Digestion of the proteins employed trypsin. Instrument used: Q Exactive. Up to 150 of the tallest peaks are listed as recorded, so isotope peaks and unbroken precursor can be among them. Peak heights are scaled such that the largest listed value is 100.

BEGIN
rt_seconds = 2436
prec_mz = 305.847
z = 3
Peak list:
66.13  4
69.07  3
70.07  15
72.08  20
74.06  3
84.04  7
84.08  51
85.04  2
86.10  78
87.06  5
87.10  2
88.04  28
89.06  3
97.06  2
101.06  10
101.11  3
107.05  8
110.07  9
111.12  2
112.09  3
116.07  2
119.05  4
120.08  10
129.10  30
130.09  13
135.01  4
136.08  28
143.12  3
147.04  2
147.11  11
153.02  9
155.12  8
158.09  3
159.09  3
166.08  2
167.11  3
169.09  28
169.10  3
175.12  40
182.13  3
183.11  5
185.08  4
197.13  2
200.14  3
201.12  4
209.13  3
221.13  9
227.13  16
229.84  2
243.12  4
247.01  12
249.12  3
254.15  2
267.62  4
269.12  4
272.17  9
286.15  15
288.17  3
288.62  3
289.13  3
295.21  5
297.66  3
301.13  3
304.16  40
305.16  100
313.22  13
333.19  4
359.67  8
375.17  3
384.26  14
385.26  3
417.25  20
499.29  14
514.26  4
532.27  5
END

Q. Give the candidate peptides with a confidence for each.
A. KAIADLER
Match probability: 99%

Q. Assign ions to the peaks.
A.
immonium E-H2O: 84.04
immonium K-NH3: 84.08
immonium L/I: 86.10
immonium L/I M+1: 87.10
immonium D: 88.04
a1: 101.11
immonium R-NH3: 112.09
y1-NH3: 158.09
y1: 175.12
b2-H2O: 182.13
b2-NH3: 183.11
b2: 200.14
y3²⁺: 209.13
y2-H2O: 286.15
b3-H2O: 295.21
y2: 304.16
b3: 313.22
b4: 384.26
b4 M+1: 385.26
y3: 417.25
b5: 499.29
y4: 532.27

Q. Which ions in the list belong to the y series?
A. y1, y2, y3 and y4.